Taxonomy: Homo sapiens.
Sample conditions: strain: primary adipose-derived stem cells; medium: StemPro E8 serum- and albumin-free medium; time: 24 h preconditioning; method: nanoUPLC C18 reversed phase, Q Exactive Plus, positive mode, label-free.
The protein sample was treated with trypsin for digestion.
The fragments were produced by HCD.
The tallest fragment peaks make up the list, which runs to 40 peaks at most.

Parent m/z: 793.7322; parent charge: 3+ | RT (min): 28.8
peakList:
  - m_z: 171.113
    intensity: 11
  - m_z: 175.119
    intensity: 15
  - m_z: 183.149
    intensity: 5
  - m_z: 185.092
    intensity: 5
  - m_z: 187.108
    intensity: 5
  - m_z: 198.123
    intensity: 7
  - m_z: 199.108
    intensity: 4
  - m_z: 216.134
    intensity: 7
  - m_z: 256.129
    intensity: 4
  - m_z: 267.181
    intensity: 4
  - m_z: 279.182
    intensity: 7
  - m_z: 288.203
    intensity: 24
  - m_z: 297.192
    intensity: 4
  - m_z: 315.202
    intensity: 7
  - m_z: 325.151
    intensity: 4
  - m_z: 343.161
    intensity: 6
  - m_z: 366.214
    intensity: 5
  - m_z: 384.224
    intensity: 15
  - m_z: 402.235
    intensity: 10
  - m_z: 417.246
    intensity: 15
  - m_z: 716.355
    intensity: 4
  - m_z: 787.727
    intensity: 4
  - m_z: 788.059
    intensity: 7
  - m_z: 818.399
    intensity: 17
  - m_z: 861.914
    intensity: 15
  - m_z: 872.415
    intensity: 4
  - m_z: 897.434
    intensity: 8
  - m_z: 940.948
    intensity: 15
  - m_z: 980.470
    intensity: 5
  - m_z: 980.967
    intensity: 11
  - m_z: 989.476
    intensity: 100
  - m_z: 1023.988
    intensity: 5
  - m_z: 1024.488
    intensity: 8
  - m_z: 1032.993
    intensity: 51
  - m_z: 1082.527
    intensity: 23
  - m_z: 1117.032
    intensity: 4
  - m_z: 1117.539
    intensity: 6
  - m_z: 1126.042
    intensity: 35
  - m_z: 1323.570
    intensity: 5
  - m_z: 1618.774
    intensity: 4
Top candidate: KSVSPSASPVVC(cam)YQSNRDELR
Confidence: almost certain, 99%
PTMs: carbamidomethylation on C12
Molecular formula: C99H163N31O35S
Precursor error: +4.2 ppm
Backbone bonds with an ion: 11 of 20
From protein: Follistatin-related protein 1 (FSTL1, Q12841)
Species: Homo sapiens
Identified fragments: 175.119 y1, 185.092 SP internal, 187.108 SV internal, 198.123 b2-H2O, 199.108 b2-NH3, 216.134 b2, 256.129 PSA internal, 288.203 y2, 297.192 b3-H2O, 315.202 b3, 343.161 SPSA internal, 384.224 b4-H2O, 402.235 b4, 417.246 y3, 787.727 precursor-H2O^3, 788.059 precursor-NH3^3, 818.399 y13^2, 861.914 y14^2, 872.415 y7-NH3, 897.434 y15^2, 940.948 y16^2, 980.470 y17-H2O^2, 980.967 y17-NH3^2, 989.476 y17^2, 1023.988 y18-H2O^2, 1024.488 y18-NH3^2, 1032.993 y18^2, 1082.527 y19^2, 1117.032 y20-H2O^2, 1117.539 y20-NH3^2, 1126.042 y20^2, 1323.570 y10-NH3, 1618.774 y13-NH3